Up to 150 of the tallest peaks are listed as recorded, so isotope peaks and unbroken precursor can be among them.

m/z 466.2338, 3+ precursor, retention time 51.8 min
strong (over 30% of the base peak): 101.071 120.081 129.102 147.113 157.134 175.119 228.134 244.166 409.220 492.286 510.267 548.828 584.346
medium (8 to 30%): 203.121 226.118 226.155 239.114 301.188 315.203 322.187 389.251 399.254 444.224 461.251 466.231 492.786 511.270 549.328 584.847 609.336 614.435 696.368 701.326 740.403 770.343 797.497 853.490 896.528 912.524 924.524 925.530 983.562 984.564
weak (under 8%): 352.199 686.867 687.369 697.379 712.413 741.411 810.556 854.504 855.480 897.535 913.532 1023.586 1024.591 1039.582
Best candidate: APQFQESVTSFR
Estimated confidence: 99%
Monoisotopic mass: 1395.6783 Da; Organism: Mus musculus; Neutral mass: 1395.680 Da
Ion assignments: y4 = 510.267, imm(F) = 120.081, imm(Q) = 101.071, y1 = 175.119, y3 = 409.220, y4 M+1 = 511.270, y5 = 609.336, precursor 3+ = 466.231, y6 = 696.368, y2 = 322.187, b4 = 444.224, b7-H2O = 770.343, b6 = 701.326

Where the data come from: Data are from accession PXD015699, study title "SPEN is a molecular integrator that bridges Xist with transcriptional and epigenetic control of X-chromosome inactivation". The origin of the sample is Mus musculus. Peptides were produced with trypsin as the protease. Instrument: Q Exactive HF-X, HCD.